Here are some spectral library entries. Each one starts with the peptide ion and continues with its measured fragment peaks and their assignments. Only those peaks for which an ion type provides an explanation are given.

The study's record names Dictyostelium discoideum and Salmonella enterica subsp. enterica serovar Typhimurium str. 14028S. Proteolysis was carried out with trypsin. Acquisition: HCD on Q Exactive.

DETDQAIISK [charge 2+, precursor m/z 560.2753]
  (101.071, 0.05) [immonium Q]
  (102.055, 0.06) [immonium E]
  (129.102, 0.41) [y1-H2O+]
  (130.086, 0.09) [y1-NH3+]
  (147.112, 0.27) [y1+]
  (217.081, 1.00) [a2+]
  (234.143, 0.35) [y2+]
  (245.076, 0.56) [b2+]
  (313.183, 0.05) [int(QAI)]
  (315.130, 0.08) [int(DQA)]
  (345.138, 0.05) [int(TDQ)]
  (346.129, 0.07) [b3+]
  (347.226, 0.35) [y3+]
  (416.177, 0.08) [int(TDQA)]
  (428.210, 0.08) [int(DQAI)]
  (460.313, 0.09) [y4+]
  (531.346, 0.15) [y5+]
  (642.370, 0.05) [y6-NH3+]
  (659.406, 0.16) [y6+]
  (774.429, 0.17) [y7+]
  (875.481, 0.44) [y8+]
Reliability: 90%

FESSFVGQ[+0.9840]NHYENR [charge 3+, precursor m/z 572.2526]
  (102.055, 0.06) [immonium E]
  (110.071, 0.03) [immonium H]
  (120.081, 1.00) [immonium F]
  (129.102, 0.06) [int(VG-CO)]
  (136.075, 0.04) [immonium Y]
  (157.097, 0.02) [int(VG)]
  (158.092, 0.02) [y1-NH3+]
  (159.076, 0.04) [int(GQ[+0.9840]-CO)]
  (175.071, 0.02) [int(SS)]
  (175.118, 0.10) [y1+]
  (187.071, 0.04) [int(GQ[+0.9840])]
  (207.112, 0.05) [int(SF-CO)]
  (219.149, 0.05) [int(FV-CO)]
  (235.106, 0.04) [int(SF)]
  (247.144, 0.02) [int(FV)]
  (249.123, 0.39) [a2+]
  (277.117, 0.15) [b2+]
  (289.160, 0.08) [y2+]
  (304.129, 0.15) [int(SSF-H2O)]
  (322.139, 0.06) [int(SSF)]
  (416.690, 0.02) [y6++]
  (418.204, 0.04) [y3+]
  (509.718, 0.15) [y8++]
  (550.739, 0.03) [y9-NH3++]
  (559.252, 0.10) [y9++]
  (581.267, 0.06) [y4+]
  (632.788, 0.05) [y10++]
  (667.296, 0.02) [y11-H2O++]
  (676.301, 0.04) [y11++]
  (710.820, 0.02) [y12-H2O++]
  (718.321, 0.06) [y5+]
  (719.818, 0.08) [y12++]
  (832.365, 0.06) [y6+]
  (961.405, 0.03) [y7+]
  (1001.394, 0.03) [y8-NH3+]
  (1018.430, 0.26) [y8+]
  (1117.500, 0.06) [y9+]
Reliability: 98%

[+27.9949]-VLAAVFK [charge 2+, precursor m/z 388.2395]
  (100.076, 0.04) [a1+]
  (120.080, 0.32) [immonium F]
  (129.102, 0.21) [y1-H2O+]
  (130.086, 0.18) [y1-NH3+]
  (143.081, 0.04) [int(AA)]
  (147.112, 0.30) [y1+]
  (157.133, 0.16) [int(LA-CO)]
  (171.113, 0.04) [int(AV)]
  (185.128, 0.22) [int(LA)]
  (213.157, 0.07) [a2+]
  (241.154, 0.53) [b2+]
  (242.148, 0.31) [int(AAV)]
  (276.170, 0.16) [y2-H2O+]
  (294.180, 0.85) [y2+]
  (312.188, 0.14) [b3+]
  (318.179, 0.02) [int(AVF)]
  (365.217, 0.14) [b4-H2O+]
  (379.231, 0.12) [parent-H2O++]
  (383.227, 0.03) [b4+]
  (393.248, 0.23) [y3+]
  (464.285, 0.53) [y4+]
  (535.322, 1.00) [y5+]
  (648.404, 0.07) [y6+]
Reliability: 90%